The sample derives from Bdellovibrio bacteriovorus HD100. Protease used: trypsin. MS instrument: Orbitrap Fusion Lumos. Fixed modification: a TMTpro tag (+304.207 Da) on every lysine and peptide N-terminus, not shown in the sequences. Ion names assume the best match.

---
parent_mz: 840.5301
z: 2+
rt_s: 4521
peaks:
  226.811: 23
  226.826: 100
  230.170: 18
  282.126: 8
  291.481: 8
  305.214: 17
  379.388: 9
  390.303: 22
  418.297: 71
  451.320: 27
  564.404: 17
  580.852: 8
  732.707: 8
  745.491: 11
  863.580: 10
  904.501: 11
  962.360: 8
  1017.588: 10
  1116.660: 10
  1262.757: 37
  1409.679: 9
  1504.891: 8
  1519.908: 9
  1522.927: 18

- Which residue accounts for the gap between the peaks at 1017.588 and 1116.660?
  The observed gap, 99.072, agrees with the residue mass of valine (V), 99.068.

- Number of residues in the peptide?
  Residue count: 10.

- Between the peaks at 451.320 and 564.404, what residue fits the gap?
  The observed gap, 113.084, agrees with the residue mass of leucine or isoleucine (L/I), 113.084.

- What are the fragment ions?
  305.214 → tag ion
390.303 → a1
418.297 → b1
451.320 → y1
564.404 → y2
863.580 → y5
904.501 → b6
1017.588 → b7
1116.660 → b8
1262.757 → y9

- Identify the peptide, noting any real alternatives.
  {"LPNTSSLVLK": 0.99}

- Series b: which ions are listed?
  b1, b6, b7 and b8.

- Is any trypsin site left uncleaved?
  Zero missed sites.

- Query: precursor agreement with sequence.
  The computed m/z is 840.5312; the error is therefore -1.3 ppm.